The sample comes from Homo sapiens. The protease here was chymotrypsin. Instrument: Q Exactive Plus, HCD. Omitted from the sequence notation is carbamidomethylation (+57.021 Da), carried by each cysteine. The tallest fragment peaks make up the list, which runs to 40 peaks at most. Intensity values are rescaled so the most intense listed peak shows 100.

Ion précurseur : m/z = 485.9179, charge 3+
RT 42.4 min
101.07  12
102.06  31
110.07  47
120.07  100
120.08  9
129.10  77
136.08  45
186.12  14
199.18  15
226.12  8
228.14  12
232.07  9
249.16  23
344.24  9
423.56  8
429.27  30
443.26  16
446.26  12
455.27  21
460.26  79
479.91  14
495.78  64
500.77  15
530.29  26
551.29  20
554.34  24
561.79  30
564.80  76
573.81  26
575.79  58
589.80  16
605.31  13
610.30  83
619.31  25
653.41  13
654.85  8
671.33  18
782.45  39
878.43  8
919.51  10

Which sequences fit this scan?
RGLQVVEHACSVT 99%

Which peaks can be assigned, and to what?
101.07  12 [immonium Q]
102.06  31 [y1-H2O]
110.07  47 [immonium H]
120.07  100 [y1]
120.08  9 [unassigned]
129.10  77 [unassigned]
136.08  45 [unassigned]
186.12  14 [unassigned]
199.18  15 [unassigned]
226.12  8 [unassigned]
228.14  12 [b4++]
232.07  9 [int(AC)]
249.16  23 [unassigned]
344.24  9 [unassigned]
423.56  8 [unassigned]
429.27  30 [unassigned]
443.26  16 [unassigned]
446.26  12 [unassigned]
455.27  21 [b4]
460.26  79 [b8++]
479.91  14 [precursor-H2O+++]
495.78  64 [b9++]
500.77  15 [unassigned]
530.29  26 [unassigned]
551.29  20 [unassigned]
554.34  24 [b5]
561.79  30 [unassigned]
564.80  76 [unassigned]
573.81  26 [unassigned]
575.79  58 [b10++]
589.80  16 [unassigned]
605.31  13 [unassigned]
610.30  83 [b11-H2O++]
619.31  25 [b11++]
653.41  13 [b6]
654.85  8 [unassigned]
671.33  18 [unassigned]
782.45  39 [b7]
878.43  8 [unassigned]
919.51  10 [b8]

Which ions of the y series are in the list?
y1.